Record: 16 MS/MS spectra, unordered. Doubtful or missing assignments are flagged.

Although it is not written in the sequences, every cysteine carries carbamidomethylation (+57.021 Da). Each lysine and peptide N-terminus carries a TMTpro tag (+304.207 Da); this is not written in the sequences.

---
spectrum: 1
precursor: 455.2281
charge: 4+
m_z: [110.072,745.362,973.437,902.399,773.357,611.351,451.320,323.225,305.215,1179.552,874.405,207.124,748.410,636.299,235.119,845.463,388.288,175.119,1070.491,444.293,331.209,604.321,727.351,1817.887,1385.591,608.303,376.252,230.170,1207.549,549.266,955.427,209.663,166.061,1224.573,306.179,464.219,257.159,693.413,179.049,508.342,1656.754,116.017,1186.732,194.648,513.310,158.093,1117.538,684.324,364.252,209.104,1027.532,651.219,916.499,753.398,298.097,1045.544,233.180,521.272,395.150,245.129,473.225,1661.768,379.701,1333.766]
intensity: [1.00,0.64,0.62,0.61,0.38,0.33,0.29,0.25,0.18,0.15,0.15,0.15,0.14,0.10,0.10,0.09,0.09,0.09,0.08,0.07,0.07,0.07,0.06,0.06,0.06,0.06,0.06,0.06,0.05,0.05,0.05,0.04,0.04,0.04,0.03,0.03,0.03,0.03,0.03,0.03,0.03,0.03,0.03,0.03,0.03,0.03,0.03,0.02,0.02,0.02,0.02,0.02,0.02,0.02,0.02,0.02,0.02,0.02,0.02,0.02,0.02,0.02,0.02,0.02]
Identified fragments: nothing assigned
Proposed peptide: unassigned

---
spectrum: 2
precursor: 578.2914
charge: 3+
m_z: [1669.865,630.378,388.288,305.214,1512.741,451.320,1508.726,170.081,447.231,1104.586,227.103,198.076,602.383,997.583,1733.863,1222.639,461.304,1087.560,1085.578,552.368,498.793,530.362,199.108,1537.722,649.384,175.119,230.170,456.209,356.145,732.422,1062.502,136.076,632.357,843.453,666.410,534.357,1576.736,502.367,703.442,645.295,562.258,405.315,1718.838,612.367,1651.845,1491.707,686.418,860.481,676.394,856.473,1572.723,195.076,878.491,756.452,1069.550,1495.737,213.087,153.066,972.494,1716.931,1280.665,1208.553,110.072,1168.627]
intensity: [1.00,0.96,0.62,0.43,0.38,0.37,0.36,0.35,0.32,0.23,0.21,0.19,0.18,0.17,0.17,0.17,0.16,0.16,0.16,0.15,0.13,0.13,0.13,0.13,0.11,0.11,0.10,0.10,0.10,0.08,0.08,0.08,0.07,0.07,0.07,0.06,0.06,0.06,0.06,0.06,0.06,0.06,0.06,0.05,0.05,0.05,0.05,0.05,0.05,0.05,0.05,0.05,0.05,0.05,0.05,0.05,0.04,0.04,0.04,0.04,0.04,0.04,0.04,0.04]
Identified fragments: nothing assigned
Proposed peptide: none found

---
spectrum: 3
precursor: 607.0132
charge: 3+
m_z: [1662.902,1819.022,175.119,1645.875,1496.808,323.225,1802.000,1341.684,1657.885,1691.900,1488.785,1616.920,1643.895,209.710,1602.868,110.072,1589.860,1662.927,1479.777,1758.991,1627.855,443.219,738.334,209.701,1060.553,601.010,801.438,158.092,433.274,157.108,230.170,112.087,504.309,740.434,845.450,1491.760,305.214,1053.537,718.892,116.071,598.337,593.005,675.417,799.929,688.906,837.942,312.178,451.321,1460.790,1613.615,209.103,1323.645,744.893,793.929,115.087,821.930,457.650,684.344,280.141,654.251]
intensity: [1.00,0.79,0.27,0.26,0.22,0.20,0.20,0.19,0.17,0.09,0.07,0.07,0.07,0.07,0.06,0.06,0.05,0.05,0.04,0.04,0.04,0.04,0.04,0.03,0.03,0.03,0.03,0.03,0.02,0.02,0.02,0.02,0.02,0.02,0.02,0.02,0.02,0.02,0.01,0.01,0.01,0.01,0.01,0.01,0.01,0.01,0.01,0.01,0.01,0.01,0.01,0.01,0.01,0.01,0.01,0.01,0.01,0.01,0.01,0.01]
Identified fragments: nothing assigned
Proposed peptide: no reliable match

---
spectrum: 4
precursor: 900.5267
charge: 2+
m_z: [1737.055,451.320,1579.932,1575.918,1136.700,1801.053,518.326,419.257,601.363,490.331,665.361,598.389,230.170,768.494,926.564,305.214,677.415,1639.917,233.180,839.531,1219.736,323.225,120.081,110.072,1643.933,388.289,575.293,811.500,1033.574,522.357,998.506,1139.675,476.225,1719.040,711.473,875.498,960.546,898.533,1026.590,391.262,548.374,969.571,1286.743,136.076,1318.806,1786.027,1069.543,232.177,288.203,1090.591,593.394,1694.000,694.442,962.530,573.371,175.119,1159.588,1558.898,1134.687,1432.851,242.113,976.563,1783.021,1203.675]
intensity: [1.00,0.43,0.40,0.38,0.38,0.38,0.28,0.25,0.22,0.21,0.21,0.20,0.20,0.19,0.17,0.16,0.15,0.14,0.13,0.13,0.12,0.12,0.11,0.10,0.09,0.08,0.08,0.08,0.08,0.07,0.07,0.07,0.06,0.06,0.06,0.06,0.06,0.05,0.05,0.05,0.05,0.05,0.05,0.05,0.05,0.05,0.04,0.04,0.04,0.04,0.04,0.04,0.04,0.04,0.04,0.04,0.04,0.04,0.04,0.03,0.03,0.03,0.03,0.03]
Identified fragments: nothing assigned
Proposed peptide: unknown

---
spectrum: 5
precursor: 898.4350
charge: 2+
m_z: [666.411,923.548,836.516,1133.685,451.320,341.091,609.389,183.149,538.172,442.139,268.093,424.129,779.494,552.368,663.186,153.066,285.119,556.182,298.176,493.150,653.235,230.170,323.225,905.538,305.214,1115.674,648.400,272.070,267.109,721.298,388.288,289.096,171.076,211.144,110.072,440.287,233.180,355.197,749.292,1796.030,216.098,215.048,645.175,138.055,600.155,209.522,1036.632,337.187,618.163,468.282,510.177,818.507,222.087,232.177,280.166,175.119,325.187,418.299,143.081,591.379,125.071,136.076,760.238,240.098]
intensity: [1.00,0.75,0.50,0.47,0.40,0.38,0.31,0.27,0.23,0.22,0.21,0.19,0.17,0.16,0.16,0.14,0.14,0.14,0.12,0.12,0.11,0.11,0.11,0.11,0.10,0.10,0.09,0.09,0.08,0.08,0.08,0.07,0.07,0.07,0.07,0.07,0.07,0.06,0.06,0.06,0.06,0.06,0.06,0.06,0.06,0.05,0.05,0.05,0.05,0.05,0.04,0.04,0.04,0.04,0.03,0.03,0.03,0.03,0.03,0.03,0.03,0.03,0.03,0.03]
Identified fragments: nothing assigned
Proposed peptide: no peptide assigned

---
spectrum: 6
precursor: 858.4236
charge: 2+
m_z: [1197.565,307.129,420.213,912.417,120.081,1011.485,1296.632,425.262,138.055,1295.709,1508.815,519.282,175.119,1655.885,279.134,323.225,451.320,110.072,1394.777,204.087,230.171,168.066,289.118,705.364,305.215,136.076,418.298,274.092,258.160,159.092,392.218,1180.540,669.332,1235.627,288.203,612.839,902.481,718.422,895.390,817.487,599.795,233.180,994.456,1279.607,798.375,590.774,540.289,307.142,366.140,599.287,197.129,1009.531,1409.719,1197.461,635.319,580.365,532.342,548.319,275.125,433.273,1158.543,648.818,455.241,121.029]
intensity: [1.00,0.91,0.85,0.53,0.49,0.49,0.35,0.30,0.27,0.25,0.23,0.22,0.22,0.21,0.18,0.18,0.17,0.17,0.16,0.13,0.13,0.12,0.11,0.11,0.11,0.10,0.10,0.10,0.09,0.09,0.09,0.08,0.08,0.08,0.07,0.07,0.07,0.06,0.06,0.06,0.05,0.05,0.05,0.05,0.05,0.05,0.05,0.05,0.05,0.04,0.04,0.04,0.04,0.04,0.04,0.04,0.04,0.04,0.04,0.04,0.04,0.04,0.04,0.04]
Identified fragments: nothing assigned
Proposed peptide: not identified

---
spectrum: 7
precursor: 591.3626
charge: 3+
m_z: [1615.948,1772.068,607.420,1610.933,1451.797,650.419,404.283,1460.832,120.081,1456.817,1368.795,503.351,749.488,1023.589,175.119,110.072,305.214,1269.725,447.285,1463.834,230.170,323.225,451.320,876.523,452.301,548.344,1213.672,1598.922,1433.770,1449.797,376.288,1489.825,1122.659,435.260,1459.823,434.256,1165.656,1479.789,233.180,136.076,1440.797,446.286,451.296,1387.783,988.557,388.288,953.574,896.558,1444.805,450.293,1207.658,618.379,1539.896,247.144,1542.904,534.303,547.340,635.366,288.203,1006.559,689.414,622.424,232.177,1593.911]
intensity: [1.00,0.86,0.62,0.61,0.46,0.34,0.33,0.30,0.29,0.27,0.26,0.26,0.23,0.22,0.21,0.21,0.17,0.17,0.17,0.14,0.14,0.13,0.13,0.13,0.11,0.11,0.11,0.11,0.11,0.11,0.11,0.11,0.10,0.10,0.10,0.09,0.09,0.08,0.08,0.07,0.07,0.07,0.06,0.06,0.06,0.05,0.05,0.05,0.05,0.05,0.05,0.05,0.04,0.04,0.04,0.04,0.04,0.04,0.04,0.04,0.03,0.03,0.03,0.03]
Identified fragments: nothing assigned
Proposed peptide: no peptide assigned

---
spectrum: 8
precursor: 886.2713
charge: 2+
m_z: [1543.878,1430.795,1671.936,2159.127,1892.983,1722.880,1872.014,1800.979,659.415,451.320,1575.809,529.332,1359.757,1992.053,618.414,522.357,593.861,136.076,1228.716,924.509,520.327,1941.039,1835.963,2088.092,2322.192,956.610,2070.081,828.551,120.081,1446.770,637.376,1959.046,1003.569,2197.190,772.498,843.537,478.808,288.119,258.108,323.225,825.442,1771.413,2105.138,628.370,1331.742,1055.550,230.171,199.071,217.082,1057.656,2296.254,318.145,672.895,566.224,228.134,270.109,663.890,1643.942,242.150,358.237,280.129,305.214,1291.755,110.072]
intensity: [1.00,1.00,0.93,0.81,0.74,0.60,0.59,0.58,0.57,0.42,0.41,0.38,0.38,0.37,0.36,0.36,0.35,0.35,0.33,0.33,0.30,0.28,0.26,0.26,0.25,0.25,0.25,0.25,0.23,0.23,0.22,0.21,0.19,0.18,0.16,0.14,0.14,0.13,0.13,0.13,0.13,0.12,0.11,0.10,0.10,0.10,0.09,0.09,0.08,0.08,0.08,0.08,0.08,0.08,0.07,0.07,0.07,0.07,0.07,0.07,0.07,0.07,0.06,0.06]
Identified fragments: nothing assigned
Proposed peptide: unassigned

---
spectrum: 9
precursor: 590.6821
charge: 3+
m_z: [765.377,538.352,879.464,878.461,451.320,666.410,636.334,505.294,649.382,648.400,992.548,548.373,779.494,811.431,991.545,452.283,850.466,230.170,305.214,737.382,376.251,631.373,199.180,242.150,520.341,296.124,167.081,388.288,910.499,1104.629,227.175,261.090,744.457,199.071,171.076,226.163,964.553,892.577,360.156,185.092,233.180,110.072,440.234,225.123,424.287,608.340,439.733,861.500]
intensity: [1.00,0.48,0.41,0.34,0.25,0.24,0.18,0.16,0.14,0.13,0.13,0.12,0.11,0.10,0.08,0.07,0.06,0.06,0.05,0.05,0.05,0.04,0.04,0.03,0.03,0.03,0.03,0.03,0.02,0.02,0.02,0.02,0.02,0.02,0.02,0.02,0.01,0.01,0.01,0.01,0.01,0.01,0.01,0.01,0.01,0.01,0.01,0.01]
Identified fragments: {"y(1)": 451.320, "y(1)++": 226.163, "y(2)": 538.352, "y(3)": 666.410, "y(4)": 779.494, "y(5)": 892.577, "b(1)": 376.251, "b(2)": 505.294, "b(3)": 636.334, "b(4)": 765.377, "b(5)": 878.461, "b(6)": 991.545, "b(7)": 1104.629, "y(2)-H2O": 520.341, "y(3)-H2O": 648.400, "y(3)-NH3": 649.382, "a(3)": 608.340, "a(4)": 737.382, "a(5)": 850.466, "internal-LL-CO": 199.180, "internal-LL": 227.175, "internal-LQ": 242.150, "internal-EM": 261.090, "tag ion": 305.214}
Proposed peptide: AEMELLLQSK, confident
Theoretical neutral mass: 1769.0254 Da
Mass error: -0.5 ppm
Taxon: Python bivittatus

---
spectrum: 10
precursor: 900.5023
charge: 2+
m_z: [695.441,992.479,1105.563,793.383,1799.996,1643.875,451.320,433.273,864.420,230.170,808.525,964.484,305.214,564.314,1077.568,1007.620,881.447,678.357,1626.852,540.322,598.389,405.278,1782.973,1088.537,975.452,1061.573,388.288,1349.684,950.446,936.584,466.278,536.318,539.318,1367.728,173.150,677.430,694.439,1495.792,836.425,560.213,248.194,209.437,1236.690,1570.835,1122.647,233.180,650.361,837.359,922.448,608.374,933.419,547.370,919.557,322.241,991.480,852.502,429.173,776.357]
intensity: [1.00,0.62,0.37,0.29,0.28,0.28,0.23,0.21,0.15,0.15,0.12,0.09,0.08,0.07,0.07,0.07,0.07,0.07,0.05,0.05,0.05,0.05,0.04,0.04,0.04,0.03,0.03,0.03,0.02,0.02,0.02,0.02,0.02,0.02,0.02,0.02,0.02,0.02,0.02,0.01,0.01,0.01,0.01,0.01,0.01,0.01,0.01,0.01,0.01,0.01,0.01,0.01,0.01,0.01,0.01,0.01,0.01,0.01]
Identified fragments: {"y(1)": 451.320, "y(2)": 598.389, "y(3)": 695.441, "y(4)": 808.525, "y(5)": 936.584, "y(6)": 1007.620, "y(7)": 1122.647, "y(8)": 1236.690, "y(9)": 1367.728, "b(1)": 433.273, "b(2)": 564.314, "b(3)": 678.357, "b(4)": 793.383, "b(5)": 864.420, "b(6)": 992.479, "b(7)": 1105.563, "b(9)": 1349.684, "y(3)-H2O": 677.430, "y(5)-NH3": 919.557, "b(4)-NH3": 776.357, "b(6)-NH3": 975.452, "b(7)-NH3": 1088.537, "a(1)": 405.278, "a(2)": 536.318, "a(3)": 650.361, "a(5)": 836.425, "a(6)": 964.484, "a(7)": 1077.568, "parent": 1799.996, "internal-NDAQ": 429.173, "tag ion": 305.214}
Proposed peptide: QMNDAQIPFK, confident
Theoretical neutral mass: 1798.9897 Da
Mass error: +0.2 ppm
Taxon: Python bivittatus

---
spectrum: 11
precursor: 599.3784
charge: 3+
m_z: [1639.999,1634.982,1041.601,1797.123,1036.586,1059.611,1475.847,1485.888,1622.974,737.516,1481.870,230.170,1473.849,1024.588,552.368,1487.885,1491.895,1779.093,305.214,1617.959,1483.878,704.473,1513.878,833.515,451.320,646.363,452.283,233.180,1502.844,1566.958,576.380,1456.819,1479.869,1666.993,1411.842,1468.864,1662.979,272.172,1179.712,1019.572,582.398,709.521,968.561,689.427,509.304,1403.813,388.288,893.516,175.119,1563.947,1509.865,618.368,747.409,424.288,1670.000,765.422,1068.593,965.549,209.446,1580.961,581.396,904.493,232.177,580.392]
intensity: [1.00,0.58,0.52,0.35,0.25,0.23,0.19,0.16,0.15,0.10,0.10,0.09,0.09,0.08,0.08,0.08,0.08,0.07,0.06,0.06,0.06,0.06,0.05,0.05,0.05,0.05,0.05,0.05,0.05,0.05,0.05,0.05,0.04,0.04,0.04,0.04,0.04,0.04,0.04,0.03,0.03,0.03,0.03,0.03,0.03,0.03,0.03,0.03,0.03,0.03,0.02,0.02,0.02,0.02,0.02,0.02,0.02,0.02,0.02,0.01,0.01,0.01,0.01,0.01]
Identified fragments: {"y(1)": 175.119, "y(2)": 272.172, "y(3)": 704.473, "y(4)": 833.515, "y(6)": 1059.611, "b(1)": 737.516, "y(6)-H2O": 1041.601, "a(1)": 709.521, "tag ion": 305.214}
Proposed peptide: KPEEKPR, confident
Theoretical neutral mass: 1795.1138 Da
Mass error: -0.2 ppm
Taxon: Python bivittatus

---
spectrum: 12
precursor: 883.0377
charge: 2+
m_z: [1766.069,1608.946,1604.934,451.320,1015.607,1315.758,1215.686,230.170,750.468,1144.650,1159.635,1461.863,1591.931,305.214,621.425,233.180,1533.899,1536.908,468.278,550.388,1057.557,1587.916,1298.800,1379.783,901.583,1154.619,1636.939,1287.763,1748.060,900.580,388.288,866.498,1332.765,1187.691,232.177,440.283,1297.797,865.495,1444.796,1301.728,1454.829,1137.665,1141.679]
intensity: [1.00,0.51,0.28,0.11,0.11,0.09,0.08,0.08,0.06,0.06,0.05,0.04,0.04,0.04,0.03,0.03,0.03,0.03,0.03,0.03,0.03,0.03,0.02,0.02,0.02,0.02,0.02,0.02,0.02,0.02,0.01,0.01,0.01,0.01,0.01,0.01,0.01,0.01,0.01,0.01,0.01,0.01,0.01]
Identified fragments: {"y(1)": 451.320, "y(2)": 550.388, "y(3)": 621.425, "y(4)": 750.468, "y(5)": 865.495, "y(6)": 1297.797, "b(1)": 468.278, "b(2)": 900.580, "b(3)": 1015.607, "b(4)": 1144.650, "b(5)": 1215.686, "a(1)": 440.283, "a(5)": 1187.691, "tag ion": 305.214}
Proposed peptide: YKDEAVK, confident
Theoretical neutral mass: 1764.0603 Da
Mass error: +0.3 ppm
Taxon: Python bivittatus

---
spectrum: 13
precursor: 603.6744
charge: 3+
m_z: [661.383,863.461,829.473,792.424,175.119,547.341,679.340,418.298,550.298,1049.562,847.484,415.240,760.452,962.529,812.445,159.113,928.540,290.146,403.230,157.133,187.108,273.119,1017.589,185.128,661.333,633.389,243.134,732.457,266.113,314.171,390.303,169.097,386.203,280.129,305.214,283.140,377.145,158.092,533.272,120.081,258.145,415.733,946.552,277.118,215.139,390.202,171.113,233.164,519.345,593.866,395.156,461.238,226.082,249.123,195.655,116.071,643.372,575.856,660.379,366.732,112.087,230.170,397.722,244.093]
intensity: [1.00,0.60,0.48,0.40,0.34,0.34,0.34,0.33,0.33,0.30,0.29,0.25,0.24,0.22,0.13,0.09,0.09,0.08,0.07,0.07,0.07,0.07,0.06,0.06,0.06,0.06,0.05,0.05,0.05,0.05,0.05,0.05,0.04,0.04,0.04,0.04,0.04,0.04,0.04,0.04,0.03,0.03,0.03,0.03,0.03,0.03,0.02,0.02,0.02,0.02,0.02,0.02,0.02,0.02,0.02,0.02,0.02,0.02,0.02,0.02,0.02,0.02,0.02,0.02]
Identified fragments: {"y(1)": 175.119, "y(2)": 290.146, "y(3)": 403.230, "y(4)": 550.298, "y(5)": 679.340, "y(6)": 792.424, "y(7)": 863.461, "y(8)": 962.529, "y(9)": 1049.562, "b(1)": 418.298, "b(2)": 547.341, "b(3)": 661.383, "b(4)": 760.452, "b(5)": 847.484, "b(6)": 946.552, "b(7)": 1017.589, "y(1)-NH3": 158.092, "y(2)-NH3": 273.119, "y(3)-NH3": 386.203, "y(4)-NH3": 533.272, "y(5)-H2O": 661.333, "b(3)-H2O": 643.372, "b(5)-H2O": 829.473, "b(6)-H2O": 928.540, "a(1)": 390.303, "a(2)": 519.345, "a(3)": 633.389, "a(4)": 732.457, "internal-AL-CO": 157.133, "internal-VS-CO": 159.113, "internal-VS-H2O": 169.097, "internal-VA": 171.113, "internal-AL": 185.128, "internal-VS": 187.108, "internal-LE-CO": 215.139, "internal-EN-H2O": 226.082, "internal-LE": 243.134, "internal-EN": 244.093, "internal-EF-CO": 249.123, "internal-SVA": 258.145, "internal-EF": 277.118, "internal-ALE": 314.171, "internal-LEF": 390.202, "internal-ALEF": 461.238, "imm(R-NH3)": 112.087, "imm(F)": 120.081, "tag ion": 305.214}
Proposed peptide: LENVSVALEFLDR, confident
Theoretical neutral mass: 1808.0005 Da
Mass error: +0.5 ppm
Taxon: Python bivittatus

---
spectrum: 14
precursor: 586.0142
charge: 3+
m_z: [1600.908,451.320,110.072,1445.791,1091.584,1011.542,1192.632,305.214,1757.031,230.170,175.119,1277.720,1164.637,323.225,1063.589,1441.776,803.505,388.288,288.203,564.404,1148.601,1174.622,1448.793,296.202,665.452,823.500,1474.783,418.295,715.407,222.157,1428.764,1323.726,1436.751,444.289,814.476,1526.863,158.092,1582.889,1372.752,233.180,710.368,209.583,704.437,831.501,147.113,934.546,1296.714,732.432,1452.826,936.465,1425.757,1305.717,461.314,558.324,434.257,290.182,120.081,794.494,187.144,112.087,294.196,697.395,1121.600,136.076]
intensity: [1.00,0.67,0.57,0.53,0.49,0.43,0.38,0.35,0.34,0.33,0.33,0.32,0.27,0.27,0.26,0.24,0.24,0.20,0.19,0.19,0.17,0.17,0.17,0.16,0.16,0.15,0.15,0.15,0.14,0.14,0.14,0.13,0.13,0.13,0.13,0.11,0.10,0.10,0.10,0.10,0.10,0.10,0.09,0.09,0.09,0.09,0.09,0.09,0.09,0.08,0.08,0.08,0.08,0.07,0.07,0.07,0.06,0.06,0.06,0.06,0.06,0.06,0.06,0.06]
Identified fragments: {"y(1)": 451.320, "y(2)": 564.404, "y(3)": 665.452, "y(4)": 794.494, "b(1)": 461.314, "b(4)": 732.432, "b(5)": 831.501, "b(7)": 1091.584, "b(8)": 1192.632, "b(9)": 1305.717, "y(9)-H2O": 1277.720, "b(4)-NH3": 715.407, "b(5)-NH3": 814.476, "b(8)-H2O": 1174.622, "a(4)": 704.437, "a(5)": 803.505, "a(7)": 1063.589, "a(8)": 1164.637, "imm(R-NH3)": 112.087, "tag ion": 305.214}
Proposed peptide: RPSSVMETIK, confident
Theoretical neutral mass: 1755.0210 Da
Mass error: -0.1 ppm
Taxon: Python bivittatus

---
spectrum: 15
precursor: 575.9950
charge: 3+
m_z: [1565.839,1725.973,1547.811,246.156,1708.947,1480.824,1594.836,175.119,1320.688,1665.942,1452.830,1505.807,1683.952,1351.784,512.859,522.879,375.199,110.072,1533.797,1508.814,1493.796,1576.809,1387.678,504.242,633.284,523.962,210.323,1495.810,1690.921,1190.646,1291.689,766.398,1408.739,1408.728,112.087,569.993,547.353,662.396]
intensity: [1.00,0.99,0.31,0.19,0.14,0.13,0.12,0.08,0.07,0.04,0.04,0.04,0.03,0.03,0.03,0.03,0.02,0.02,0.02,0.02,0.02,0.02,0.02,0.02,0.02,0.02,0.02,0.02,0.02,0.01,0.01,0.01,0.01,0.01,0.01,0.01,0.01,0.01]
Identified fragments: {"y(1)": 175.119, "y(2)": 246.156, "y(3)": 375.199, "y(4)": 504.242, "y(5)": 633.284, "b(4)++": 547.353, "b(6)": 1351.784, "b(7)": 1480.824, "a(7)": 1452.830, "parent-H2O+++": 569.993, "parent": 1725.973, "imm(R-NH3)": 112.087}
Proposed peptide: ARKEEEEAR, probable
Theoretical neutral mass: 1724.9666 Da
Mass error: -2.0 ppm
Taxon: Python bivittatus

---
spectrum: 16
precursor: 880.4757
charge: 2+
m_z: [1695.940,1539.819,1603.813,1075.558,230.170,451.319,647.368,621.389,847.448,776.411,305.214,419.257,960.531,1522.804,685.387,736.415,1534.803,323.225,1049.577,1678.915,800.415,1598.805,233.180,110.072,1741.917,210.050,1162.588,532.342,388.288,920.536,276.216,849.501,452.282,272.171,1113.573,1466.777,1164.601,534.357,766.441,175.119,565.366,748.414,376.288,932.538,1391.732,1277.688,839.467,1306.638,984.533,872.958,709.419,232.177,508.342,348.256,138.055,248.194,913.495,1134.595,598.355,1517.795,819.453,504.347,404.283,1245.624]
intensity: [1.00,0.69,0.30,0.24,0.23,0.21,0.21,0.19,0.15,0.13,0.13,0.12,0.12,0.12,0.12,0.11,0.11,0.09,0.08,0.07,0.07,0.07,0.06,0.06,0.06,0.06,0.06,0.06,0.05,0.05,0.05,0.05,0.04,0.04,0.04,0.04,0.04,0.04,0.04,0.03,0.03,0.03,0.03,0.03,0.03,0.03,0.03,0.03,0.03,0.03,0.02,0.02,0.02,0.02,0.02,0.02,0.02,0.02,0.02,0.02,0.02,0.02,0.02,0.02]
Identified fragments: {"y(1)": 451.319, "y(2)": 598.355, "y(3)": 685.387, "y(4)": 800.415, "y(5)": 913.495, "y(6)": 984.533, "y(7)": 1113.573, "b(1)": 419.257, "b(2)": 532.342, "b(3)": 647.368, "b(4)": 776.411, "b(5)": 847.448, "b(6)": 960.531, "b(7)": 1075.558, "b(8)": 1162.588, "y(2)-CH4SO": 534.357, "y(3)-CH4SO": 621.389, "y(4)-CH4SO": 736.415, "y(5)-CH4SO": 849.501, "y(6)-CH4SO": 920.536, "y(7)-CH4SO": 1049.577, "y(8)-CH4SO": 1164.601, "y(9)-CH4SO": 1277.688, "b(9)-CH4SO": 1245.624, "a(2)": 504.347, "a(4)": 748.414, "a(5)": 819.453, "a(6)": 932.538, "a(8)": 1134.595, "tag ion": 305.214}
Proposed peptide: NLDEAIDSM(ox)K, confident
Theoretical neutral mass: 1758.9319 Da
Mass error: +2.8 ppm
Taxon: Python bivittatus

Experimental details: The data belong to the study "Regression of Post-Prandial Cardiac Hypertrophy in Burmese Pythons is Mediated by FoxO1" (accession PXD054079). Material from Python bivittatus was analysed. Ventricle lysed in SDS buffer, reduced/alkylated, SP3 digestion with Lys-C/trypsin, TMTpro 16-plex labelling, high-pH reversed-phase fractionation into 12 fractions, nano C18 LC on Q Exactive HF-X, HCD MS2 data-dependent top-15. Enzymatic digestion was performed using trypsin. The spectra were recorded on Q Exactive HF-X. These are deconvoluted peaks, so an ion of higher charge, the precursor included, can appear at its 1+ m/z.